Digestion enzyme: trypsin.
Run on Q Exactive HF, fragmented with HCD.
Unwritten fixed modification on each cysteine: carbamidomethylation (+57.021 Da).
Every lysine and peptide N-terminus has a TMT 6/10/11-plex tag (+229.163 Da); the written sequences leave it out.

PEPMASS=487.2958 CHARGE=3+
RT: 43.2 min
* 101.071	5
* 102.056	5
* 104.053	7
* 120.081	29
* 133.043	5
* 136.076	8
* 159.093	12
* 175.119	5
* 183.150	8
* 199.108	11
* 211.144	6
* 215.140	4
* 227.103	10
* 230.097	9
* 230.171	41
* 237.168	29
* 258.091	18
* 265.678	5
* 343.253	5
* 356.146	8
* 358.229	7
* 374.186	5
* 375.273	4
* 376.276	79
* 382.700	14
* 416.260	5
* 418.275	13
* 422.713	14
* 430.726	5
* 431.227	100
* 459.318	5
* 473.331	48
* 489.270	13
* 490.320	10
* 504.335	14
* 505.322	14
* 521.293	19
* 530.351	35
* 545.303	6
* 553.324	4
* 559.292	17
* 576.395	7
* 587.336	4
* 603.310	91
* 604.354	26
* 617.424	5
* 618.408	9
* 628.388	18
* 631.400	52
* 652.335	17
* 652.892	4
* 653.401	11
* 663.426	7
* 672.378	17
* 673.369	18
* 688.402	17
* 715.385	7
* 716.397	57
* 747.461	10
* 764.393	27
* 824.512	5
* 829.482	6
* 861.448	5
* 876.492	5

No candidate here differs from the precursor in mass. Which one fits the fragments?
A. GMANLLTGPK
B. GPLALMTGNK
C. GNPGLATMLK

A

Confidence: 0.98
Fragment ions: 376.276 y1 | 473.331 y2 | 237.168 y2++ | 530.351 y3 | 265.678 y3++ | 631.400 y4 | 489.270 b3 | 603.310 b4 | 716.397 b5 | 829.482 b6 | 688.402 a5 | 104.053 immonium M | 230.171 intact tag